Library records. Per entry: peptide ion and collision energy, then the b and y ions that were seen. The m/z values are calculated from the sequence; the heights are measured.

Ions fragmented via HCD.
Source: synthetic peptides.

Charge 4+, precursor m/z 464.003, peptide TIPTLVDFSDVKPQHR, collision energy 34
175.119 ... 27 <y1>
215.139 ... 25 <b2>
269.148 ... 6 <y4++>
312.192 ... 18 <b3>
333.196 ... 13 <y5++>
382.730 ... 17 <y6++>
440.236 ... 11 <y3>
483.759 ... 31 <y8++>
537.289 ... 100 <y4>
557.294 ... 17 <y9++>
614.807 ... 23 <y10++>
664.341 ... 15 <y11++>
665.384 ... 25 <y5>
720.883 ... 7 <y12++>
764.453 ... 11 <y6>
771.407 ... 8 <y13++>
879.480 ... 7 <y7>
966.512 ... 7 <y8>
1113.580 ... 2 <y9>
1228.607 ... 6 <y10>

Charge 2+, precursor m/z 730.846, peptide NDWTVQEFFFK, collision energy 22
147.113 ... 11 <y1>
230.077 ... 40 <b2>
294.181 ... 22 <y2>
416.156 ... 58 <b3>
441.250 ... 22 <y3>
517.204 ... 30 <b4>
588.318 ... 17 <y4>
616.311 ... 43 <y9++>
673.824 ... 4 <y10++>
717.361 ... 25 <y5>
744.331 ... 5 <b6>
845.419 ... 69 <y6>
873.374 ... 6 <b7>
944.488 ... 55 <y7>
1020.442 ... 7 <b8>
1045.535 ... 100 <y8>
1167.510 ... 6 <b9>
1231.615 ... 38 <y9>
1314.579 ... 4 <b10>
1346.642 ... 1 <y10>

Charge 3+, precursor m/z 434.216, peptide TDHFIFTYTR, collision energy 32
175.119 ... 22 <y1>
217.082 ... 3 <b2>
220.119 ... 2 <y3++>
270.642 ... 3 <y4++>
276.167 ... 42 <y2>
344.177 ... 2 <y5++>
354.141 ... 46 <b3>
439.230 ... 84 <y3>
501.209 ... 60 <b4>
513.240 ... 3 <b8++>
540.278 ... 100 <y4>
614.293 ... 33 <b5>
687.346 ... 25 <y5>
761.362 ... 8 <b6>
800.430 ... 1 <y6>

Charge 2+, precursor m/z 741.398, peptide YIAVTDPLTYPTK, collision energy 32
147.113 ... 6 <y1>
248.160 ... 5 <y2>
277.155 ... 95 <b2>
345.213 ... 55 <y3>
348.192 ... 75 <b3>
410.234 ... 6 <y7++>
447.260 ... 6 <b4>
508.277 ... 30 <y4>
609.324 ... 19 <y5>
663.335 ... 3 <b6>
722.408 ... 3 <y6>
760.388 ... 1 <b7>
819.461 ... 100 <y7>
934.488 ... 19 <y8>
1035.536 ... 58 <y9>
1134.604 ... 28 <y10>
1205.641 ... 81 <y11>
1318.725 ... 2 <y12>

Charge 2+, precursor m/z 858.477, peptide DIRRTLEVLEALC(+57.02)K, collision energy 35
147.113 ... 18 <y1>
229.118 ... 5 <b2>
307.143 ... 46 <y2>
385.219 ... 4 <b3>
420.228 ... 10 <y3>
442.751 ... 9 <b7++>
491.265 ... 15 <y4>
492.285 ... 4 <b8++>
541.320 ... 4 <b4>
548.827 ... 6 <b9++>
613.349 ... 47 <b10++>
620.307 ... 8 <y5>
648.867 ... 38 <b11++>
705.409 ... 28 <b12++>
733.391 ... 7 <y6>
744.422 ... 3 <y12++>
755.452 ... 4 <b6>
785.424 ... 17 <b13++>
800.964 ... 100 <y13++>
832.460 ... 7 <y7>
884.495 ... 4 <b7>
1225.690 ... 5 <b10>
1296.727 ... 3 <b11>

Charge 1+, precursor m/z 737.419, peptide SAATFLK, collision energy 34
147.113 ... 50 <y1>
159.076 ... 43 <b2>
230.114 ... 56 <b3>
260.197 ... 90 <y2>
331.161 ... 100 <b4>
407.265 ... 85 <y3>
478.230 ... 46 <b5>
508.313 ... 57 <y4>
579.350 ... 32 <y5>
591.314 ... 12 <b6>
650.387 ... 6 <y6>

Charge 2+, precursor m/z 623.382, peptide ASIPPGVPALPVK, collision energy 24
343.234 ... 1 <y3>
439.279 ... 2 <y9++>
487.805 ... 100 <y10++>
544.347 ... 2 <y11++>
624.408 ... 2 <y6>
877.551 ... 5 <y9>
974.603 ... 8 <y10>

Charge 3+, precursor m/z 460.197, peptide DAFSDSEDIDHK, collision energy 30
147.113 ... 40 <y1>
187.071 ... 88 <b2>
284.172 ... 87 <y2>
334.140 ... 5 <b3>
399.199 ... 45 <y3>
422.196 ... 42 <y7++>
479.709 ... 48 <y8++>
512.283 ... 42 <y4>
523.225 ... 100 <y9++>
596.759 ... 55 <y10++>
627.310 ... 72 <y5>
756.352 ... 42 <y6>
843.384 ... 84 <y7>
958.411 ... 72 <y8>
1045.443 ... 59 <y9>